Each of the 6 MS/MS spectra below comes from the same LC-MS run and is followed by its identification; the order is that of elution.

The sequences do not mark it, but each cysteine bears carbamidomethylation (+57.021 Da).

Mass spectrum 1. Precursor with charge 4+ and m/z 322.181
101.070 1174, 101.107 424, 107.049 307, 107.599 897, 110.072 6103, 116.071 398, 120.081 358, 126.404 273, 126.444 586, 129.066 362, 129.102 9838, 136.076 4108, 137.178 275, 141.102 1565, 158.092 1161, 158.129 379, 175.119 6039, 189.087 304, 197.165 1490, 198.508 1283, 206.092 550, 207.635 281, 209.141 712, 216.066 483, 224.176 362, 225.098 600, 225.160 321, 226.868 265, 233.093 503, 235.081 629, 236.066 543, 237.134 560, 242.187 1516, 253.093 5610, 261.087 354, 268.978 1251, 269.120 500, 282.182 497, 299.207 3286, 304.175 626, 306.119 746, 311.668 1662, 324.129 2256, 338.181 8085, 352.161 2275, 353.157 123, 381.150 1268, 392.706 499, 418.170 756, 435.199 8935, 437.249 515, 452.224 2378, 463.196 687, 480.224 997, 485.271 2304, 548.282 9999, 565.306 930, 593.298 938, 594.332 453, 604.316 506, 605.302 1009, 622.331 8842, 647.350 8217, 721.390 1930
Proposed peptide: KLGADHVINYR [99%]
Modified residues: none
Chemical formula: C57H92N18O16
Neutral mass: 1284.695 Da
Stretches of unproven order: K1-L2, A4-D5
Explained peaks: [(175.12, "y1 +R"), (338.18, "y2 +Y"), (452.22, "y3 +N"), (565.31, "y4 +I"), (242.19, "b2 +KL"), (299.21, "b3 +G"), (485.27, "b5 +AD"), (622.33, "b6 +H"), (311.67, "b6^2"), (721.39, "b7 +V"), (158.09, "y1-NH3"), (435.20, "y3-NH3"), (548.28, "y4-NH3"), (647.35, "y5-NH3"), (392.71, "y6-NH3^2"), (224.18, "b2-H2O"), (225.16, "b2-NH3"), (282.18, "b3-NH3"), (141.10, "b3-H2O^2"), (604.32, "b6-H2O"), (605.30, "b6-NH3"), (101.11, "a1"), (594.33, "a6"), (101.07, "internal GA-CO"), (129.07, "internal GA"), (209.14, "internal HV-CO"), (225.10, "internal DH-CO"), (237.13, "internal HV"), (253.09, "internal DH"), (324.13, "internal ADH"), (352.16, "internal DHV"), (381.15, "internal GADH"), (110.07, "immonium H"), (136.08, "immonium Y")]

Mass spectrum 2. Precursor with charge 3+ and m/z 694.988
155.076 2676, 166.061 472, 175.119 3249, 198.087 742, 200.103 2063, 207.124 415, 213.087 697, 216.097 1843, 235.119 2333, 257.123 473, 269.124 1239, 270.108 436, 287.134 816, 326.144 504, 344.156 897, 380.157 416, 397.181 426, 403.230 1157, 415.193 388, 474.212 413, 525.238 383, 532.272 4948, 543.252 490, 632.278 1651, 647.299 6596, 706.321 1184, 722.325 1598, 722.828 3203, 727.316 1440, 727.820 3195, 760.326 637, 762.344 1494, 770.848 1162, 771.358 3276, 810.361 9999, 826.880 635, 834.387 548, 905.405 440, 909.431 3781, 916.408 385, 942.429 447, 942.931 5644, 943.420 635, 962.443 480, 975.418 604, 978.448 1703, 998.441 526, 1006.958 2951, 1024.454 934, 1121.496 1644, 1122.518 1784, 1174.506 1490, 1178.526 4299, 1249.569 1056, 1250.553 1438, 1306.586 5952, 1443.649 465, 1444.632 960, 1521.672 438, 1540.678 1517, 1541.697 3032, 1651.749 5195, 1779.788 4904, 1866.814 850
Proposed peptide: AGASQQPHGAGPDVYDELDR [99%]
Modified residues: none
Chemical formula: C87H131N27O33
Neutral mass: 2081.942 Da
Stretches of unproven order: A1-A3, L18-D19
Explained peaks: [(175.12, "y1 +R"), (403.23, "y3 +LD"), (532.27, "y4 +E"), (647.30, "y5 +D"), (810.36, "y6 +Y"), (909.43, "y7 +V"), (1024.45, "y8 +D"), (1121.50, "y9 +P"), (1178.53, "y10 +G"), (1249.57, "y11 +A"), (1306.59, "y12 +G"), (1443.65, "y13 +H"), (722.33, "y13^2"), (770.85, "y14^2 +P"), (942.43, "y17^2 +SQQ"), (200.10, "b3 +AGA"), (287.13, "b4 +S"), (415.19, "b5 +Q"), (543.25, "b6 +Q"), (834.39, "b9 +PHG"), (962.44, "b11 +AG"), (762.34, "y14-NH3^2"), (1651.75, "y15-NH3"), (1779.79, "y16-NH3"), (1866.81, "y17-NH3"), (269.12, "b4-H2O"), (397.18, "b5-H2O"), (525.24, "b6-H2O"), (760.33, "b8-NH3"), (198.09, "internal SQ-H2O"), (207.12, "internal PH-CO"), (213.09, "internal PD"), (216.10, "internal SQ"), (235.12, "internal PH"), (257.12, "internal QQ"), (270.11, "internal GPD"), (326.14, "internal SQQ-H2O"), (344.16, "internal SQQ")]

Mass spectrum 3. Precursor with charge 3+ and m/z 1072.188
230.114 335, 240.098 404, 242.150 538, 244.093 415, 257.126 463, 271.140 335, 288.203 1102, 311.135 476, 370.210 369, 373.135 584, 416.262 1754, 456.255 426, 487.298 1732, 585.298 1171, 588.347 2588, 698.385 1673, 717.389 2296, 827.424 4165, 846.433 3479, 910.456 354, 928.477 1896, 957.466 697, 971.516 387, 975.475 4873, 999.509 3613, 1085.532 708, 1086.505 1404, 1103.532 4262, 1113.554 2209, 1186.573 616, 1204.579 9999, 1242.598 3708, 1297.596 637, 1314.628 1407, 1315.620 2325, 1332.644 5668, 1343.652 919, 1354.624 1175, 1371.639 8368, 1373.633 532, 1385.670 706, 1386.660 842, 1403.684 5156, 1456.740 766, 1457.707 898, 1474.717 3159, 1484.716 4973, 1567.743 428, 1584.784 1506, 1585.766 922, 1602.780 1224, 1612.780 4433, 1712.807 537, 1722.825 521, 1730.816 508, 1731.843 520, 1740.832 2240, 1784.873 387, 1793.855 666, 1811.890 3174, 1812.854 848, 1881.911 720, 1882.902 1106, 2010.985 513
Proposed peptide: ARVEELETANEELQQAAQTQEEETAQLR [99%]
Modified residues: none
Chemical formula: C131H216N40O54
Neutral mass: 3213.542 Da
Stretches of unproven order: A1-E4, L27-R28
Explained peaks: [(288.20, "y2 +LR"), (416.26, "y3 +Q"), (487.30, "y4 +A"), (588.35, "y5 +T"), (717.39, "y6 +E"), (846.43, "y7 +E"), (975.48, "y8 +E"), (1103.53, "y9 +Q"), (1204.58, "y10 +T"), (1332.64, "y11 +Q"), (1403.68, "y12 +A"), (1474.72, "y13 +A"), (1602.78, "y14 +Q"), (1730.82, "y15 +Q"), (1315.62, "y23^2"), (456.26, "b4"), (585.30, "b5 +E"), (698.39, "b6 +L"), (827.42, "b7 +E"), (928.48, "b8 +T"), (999.51, "b9 +A"), (1113.55, "b10 +N"), (1242.60, "b11 +E"), (1371.64, "b12 +E"), (1484.72, "b13 +L"), (1612.78, "b14 +Q"), (1740.83, "b15 +Q"), (1811.89, "b16 +A"), (1882.90, "b17 +A"), (2010.99, "b18 +Q"), (957.47, "y8-H2O"), (1085.53, "y9-H2O"), (1086.51, "y9-NH3"), (1186.57, "y10-H2O"), (1314.63, "y11-H2O"), (1385.67, "y12-H2O"), (1386.66, "y12-NH3"), (1585.77, "y14-NH3"), (1712.81, "y15-H2O"), (910.46, "b8-H2O"), (1354.62, "b12-NH3"), (1722.83, "b15-H2O"), (1793.86, "b16-H2O"), (971.52, "a9"), (1343.65, "a12"), (1584.78, "a14"), (230.11, "internal QT"), (242.15, "internal LQ"), (244.09, "internal NE"), (257.13, "internal QQ"), (271.14, "internal QAA"), (370.21, "internal LQQ"), (373.14, "internal NEE")]

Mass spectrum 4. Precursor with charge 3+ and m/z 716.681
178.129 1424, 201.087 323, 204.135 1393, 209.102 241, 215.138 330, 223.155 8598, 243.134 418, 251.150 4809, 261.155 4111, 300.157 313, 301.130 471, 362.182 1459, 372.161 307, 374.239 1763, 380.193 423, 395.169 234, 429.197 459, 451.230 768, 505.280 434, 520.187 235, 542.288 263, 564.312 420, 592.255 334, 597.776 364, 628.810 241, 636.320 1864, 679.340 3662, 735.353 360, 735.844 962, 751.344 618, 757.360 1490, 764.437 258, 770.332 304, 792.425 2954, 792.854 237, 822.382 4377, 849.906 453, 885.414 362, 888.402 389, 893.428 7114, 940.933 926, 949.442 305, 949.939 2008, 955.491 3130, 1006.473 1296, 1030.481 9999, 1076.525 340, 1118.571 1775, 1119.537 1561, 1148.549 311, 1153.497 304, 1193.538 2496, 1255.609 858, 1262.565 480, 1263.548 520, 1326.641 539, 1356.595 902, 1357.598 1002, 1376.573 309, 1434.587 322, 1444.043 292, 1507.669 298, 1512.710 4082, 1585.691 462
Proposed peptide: HIEALDLYYHAADMMLGGK [99%]
Modified residues: none
Chemical formula: C96H146N24O28S2
Neutral mass: 2147.021 Da
Stretches of unproven order: H1-I2, G18-K19
Explained peaks: [(204.14, "y2 +GK"), (261.16, "y3 +G"), (374.24, "y4 +L"), (505.28, "y5 +M"), (636.32, "y6 +M"), (751.34, "y7 +D"), (822.38, "y8 +A"), (893.43, "y9 +A"), (1030.48, "y10 +H"), (1193.54, "y11 +Y"), (1356.60, "y12 +Y"), (735.35, "y13^2 +L"), (792.85, "y14^2 +D"), (949.44, "y17^2 +EAL"), (251.15, "b2 +HI"), (380.19, "b3 +E"), (451.23, "b4 +A"), (564.31, "b5 +L"), (679.34, "b6 +D"), (792.43, "b7 +L"), (955.49, "b8 +Y"), (1255.61, "b10 +YH"), (1326.64, "b11 +A"), (1512.71, "b13 +AD"), (940.93, "y17-NH3^2"), (362.18, "b3-H2O"), (223.16, "a2"), (201.09, "internal EA"), (209.10, "internal HA"), (215.14, "internal IE-CO"), (243.13, "internal IE"), (300.16, "internal ALD"), (301.13, "internal YH"), (395.17, "internal HAAD"), (429.20, "internal EALD"), (1357.60, "y12 iso1")]

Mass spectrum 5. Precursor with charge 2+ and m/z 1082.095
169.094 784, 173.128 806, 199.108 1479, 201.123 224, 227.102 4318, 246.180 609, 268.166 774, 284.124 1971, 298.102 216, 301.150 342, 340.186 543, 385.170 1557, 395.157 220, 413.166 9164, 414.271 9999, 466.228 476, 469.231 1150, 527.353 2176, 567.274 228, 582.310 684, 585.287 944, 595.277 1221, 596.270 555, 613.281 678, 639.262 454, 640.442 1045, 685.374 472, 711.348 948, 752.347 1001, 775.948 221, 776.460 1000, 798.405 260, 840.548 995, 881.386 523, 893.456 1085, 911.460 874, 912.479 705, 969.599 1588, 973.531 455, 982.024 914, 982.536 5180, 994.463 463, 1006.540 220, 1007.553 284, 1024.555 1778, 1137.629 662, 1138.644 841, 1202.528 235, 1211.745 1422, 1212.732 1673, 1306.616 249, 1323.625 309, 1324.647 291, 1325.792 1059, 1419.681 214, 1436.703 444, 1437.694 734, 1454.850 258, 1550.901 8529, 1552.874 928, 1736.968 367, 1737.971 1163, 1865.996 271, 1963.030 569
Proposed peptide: SLPEGEPEIEIESLIIPAVK [99%]
Modified residues: none
Chemical formula: C98H163N21O33
Neutral mass: 2162.175 Da
Stretches of unproven order: S1-L2, G5-E6, P7-I9, E10-I11, S13-L14, P17-A18, V19-K20
Explained peaks: [(246.18, "y2 +VK"), (414.27, "y4 +PA"), (527.35, "y5 +I"), (640.44, "y6 +I"), (840.55, "y8 +SL"), (969.60, "y9 +E"), (1211.75, "y11 +EI"), (1550.90, "y14 +PEI"), (775.95, "y14^2"), (1736.97, "y16 +GE"), (1866.00, "y17 +E"), (1963.03, "y18 +P"), (982.02, "y18^2"), (201.12, "b2 +SL"), (613.28, "b6"), (1323.63, "b12"), (973.53, "y18-NH3^2"), (466.23, "b5-H2O"), (595.28, "b6-H2O"), (173.13, "a2"), (585.29, "a6"), (199.11, "internal PE-CO"), (227.10, "internal PE"), (268.17, "internal PAV"), (284.12, "internal PEG"), (340.19, "internal LPE"), (413.17, "internal PEGE"), (469.23, "internal EPEI"), (582.31, "internal PEIEI"), (639.26, "internal PEGEPE")]

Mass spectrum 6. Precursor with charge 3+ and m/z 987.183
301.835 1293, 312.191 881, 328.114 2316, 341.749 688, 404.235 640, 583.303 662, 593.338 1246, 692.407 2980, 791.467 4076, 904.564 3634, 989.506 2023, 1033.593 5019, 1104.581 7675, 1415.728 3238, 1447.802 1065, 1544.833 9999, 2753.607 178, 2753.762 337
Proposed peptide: NKADAVYAGVDPLTPDDIAEIVVFVATR [90%]
Modified residues: none
Chemical formula: C133H211N33O43
Neutral mass: 2958.527 Da
Stretches of unproven order: N1-V10, D11-T14, D16-A19, F24-R28
Explained peaks: [(593.34, "y5"), (692.41, "y6 +V"), (791.47, "y7 +V"), (904.56, "y8 +I"), (1033.59, "y9 +E"), (1447.80, "y13"), (1544.83, "y14 +P"), (989.51, "b10"), (1415.73, "b14"), (312.19, "internal PLT"), (328.11, "internal PDD")]

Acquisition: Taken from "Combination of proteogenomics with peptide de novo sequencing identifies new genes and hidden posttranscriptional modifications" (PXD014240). The sample material stems from Sordaria macrospora. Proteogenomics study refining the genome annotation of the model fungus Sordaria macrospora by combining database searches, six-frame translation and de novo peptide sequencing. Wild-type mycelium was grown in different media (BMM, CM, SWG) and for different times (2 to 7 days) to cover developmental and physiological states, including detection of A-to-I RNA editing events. Conditions of this sample: strain: R19027 (wild type); genotype: wild type; genome: PRJNA391581; material: mycelium; time: 7 days; medium: BMM liquid medium; method: trypsin digestion, pH 8. Digestion of the proteins employed trypsin.